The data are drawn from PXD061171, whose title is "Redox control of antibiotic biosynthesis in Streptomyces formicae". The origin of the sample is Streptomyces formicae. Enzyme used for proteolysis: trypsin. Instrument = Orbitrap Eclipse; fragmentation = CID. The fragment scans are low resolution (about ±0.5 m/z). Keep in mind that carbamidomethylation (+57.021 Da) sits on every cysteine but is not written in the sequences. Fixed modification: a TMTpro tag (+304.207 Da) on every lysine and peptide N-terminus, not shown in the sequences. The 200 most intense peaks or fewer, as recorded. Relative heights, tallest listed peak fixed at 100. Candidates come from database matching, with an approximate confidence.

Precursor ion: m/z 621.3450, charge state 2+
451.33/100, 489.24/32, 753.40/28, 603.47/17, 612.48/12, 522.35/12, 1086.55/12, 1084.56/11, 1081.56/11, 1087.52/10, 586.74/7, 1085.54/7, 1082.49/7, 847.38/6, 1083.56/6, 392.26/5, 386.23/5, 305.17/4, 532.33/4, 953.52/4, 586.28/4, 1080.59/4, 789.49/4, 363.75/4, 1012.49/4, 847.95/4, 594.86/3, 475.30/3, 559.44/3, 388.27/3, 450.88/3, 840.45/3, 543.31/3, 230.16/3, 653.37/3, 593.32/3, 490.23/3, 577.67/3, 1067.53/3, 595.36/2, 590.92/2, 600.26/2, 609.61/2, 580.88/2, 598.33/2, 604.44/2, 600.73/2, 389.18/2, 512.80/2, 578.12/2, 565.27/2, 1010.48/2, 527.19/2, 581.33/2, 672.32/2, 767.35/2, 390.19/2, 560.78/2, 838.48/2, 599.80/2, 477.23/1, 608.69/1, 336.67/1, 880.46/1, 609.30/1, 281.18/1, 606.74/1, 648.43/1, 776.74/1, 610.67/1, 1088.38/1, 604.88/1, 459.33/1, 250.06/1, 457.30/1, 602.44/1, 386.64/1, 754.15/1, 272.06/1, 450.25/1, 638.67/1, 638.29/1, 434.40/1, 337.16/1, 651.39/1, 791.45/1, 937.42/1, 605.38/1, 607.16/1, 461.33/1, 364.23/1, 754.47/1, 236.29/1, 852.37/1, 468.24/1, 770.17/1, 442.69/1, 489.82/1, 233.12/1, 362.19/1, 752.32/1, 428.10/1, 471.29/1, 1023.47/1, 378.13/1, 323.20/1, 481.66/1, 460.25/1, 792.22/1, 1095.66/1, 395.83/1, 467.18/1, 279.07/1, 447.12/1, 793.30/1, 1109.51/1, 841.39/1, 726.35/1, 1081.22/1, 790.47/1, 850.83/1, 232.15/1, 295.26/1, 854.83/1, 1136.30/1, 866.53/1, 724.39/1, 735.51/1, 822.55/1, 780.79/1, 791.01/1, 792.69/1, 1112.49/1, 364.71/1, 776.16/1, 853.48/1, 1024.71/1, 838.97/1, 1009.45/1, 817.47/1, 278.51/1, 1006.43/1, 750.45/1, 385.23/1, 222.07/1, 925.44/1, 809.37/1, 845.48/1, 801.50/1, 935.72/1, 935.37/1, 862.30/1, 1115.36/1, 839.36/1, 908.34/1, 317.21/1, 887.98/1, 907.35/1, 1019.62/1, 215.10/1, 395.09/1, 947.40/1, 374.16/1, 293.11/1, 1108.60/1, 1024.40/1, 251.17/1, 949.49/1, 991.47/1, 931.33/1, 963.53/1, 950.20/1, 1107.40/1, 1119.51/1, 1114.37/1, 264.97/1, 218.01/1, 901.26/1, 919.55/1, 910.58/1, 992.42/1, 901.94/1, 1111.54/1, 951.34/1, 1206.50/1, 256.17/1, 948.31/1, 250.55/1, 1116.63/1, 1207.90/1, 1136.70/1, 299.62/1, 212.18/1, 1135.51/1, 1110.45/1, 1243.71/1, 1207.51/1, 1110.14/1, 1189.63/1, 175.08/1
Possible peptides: {"GLYDSLGGR": "confident"}
Calculated mass: 1240.6736 Da
Protein: Protein containing aminopeptidase domain (KY5_0152c, A0A291Q0F9)
Position in protein: 364-372
Measured neutral mass: 1240.675 Da
Assigned peaks:
475.30	b2
489.24	y5
586.28	y6-18
612.48	p-18(2+)
753.40	b4
840.45	b5
841.39	b5 M+1
953.52	b6
1010.48	b7
1067.53	b8